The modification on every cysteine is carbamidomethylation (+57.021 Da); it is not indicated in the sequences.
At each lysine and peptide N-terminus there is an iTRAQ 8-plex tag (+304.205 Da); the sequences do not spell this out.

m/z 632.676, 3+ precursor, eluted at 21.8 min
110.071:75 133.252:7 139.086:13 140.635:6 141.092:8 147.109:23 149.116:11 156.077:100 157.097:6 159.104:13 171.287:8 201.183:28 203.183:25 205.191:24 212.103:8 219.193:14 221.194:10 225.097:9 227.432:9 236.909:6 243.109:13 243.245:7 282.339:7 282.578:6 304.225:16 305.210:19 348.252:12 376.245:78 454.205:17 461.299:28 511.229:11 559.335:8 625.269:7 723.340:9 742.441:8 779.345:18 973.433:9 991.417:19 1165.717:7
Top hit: APKPDGPGGGPGGSH
Confidence in the match: almost certain
Next best: none found
Modified residues: only the fixed ones
Calculated monoisotopic mass: 1895.0111 Da
Explained intensity: 56%
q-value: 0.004
What each peak is:
110.071 75 imm(H)
133.252 7 none
139.086 13 none
140.635 6 none
141.092 8 none
147.109 23 none
149.116 11 none
156.077 100 y1
157.097 6 none
159.104 13 none
171.287 8 none
201.183 28 none
203.183 25 none
205.191 24 none
212.103 8 int(GPG)
219.193 14 none
221.194 10 none
225.097 9 y2-18
227.432 9 none
236.909 6 none
243.109 13 y2
243.245 7 none
282.339 7 none
282.578 6 none
304.225 16 none
305.210 19 cleaved tag
348.252 12 a1
376.245 78 b1
454.205 17 y5
461.299 28 none
511.229 11 y6
559.335 8 none
625.269 7 y8
723.340 9 none
742.441 8 int(PKPD)
779.345 18 y10
973.433 9 none
991.417 19 y12
1165.717 7 none

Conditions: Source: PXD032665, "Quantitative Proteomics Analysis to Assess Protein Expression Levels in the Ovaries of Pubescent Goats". The sample was sourced from Capra hircus. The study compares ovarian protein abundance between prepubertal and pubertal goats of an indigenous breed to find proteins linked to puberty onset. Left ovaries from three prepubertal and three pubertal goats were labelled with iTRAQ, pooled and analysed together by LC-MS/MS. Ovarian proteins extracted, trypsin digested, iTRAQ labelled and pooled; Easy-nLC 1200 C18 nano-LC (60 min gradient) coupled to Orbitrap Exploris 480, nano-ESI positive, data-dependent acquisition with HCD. Conditions of this sample: strain: Anhui white goat; material: ovary; itraq mix: prepubertal and pubertal ovaries. Digestion: trypsin.